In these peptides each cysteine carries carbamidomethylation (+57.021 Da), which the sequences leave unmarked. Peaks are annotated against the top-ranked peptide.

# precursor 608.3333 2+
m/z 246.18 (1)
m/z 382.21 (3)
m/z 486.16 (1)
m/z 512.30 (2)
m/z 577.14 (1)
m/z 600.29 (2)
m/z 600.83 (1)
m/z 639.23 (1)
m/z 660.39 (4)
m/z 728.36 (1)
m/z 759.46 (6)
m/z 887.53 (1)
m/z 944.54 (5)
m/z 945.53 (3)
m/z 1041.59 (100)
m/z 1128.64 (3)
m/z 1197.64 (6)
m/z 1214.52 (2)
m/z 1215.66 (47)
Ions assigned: 246.18 -> y_2; 660.39 -> y_5; 759.46 -> y_6; 887.53 -> y_7; 944.54 -> y_8; 1041.59 -> y_9; 1128.64 -> y_10; 512.30 -> y_9-18(2+); 1215.66 -> precursor
Proposed sequence: SSPGQVK(+86.04)EAVK (85%)
Modifications: hydroxyisobutyrylation on K7 | Formula: C52H90N14O19 | Bond coverage: 7 of 10 | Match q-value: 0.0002 | Protein: Aldo-keto reductase family 1 member B7 (Akr1b7, P21300) | Taxon: Mus musculus | Observed mass: 1214.652 Da | Residues whose order the peaks leave open: K7-A9, V10-K11

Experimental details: The origin of the sample is Mus musculus. Conditions of this sample: material: kidney. Protease used: trypsin. The spectra were recorded on timsTOF Pro. The peak lists were processed by MaxQuant, which moves fragments of known charge to their 1+ m/z.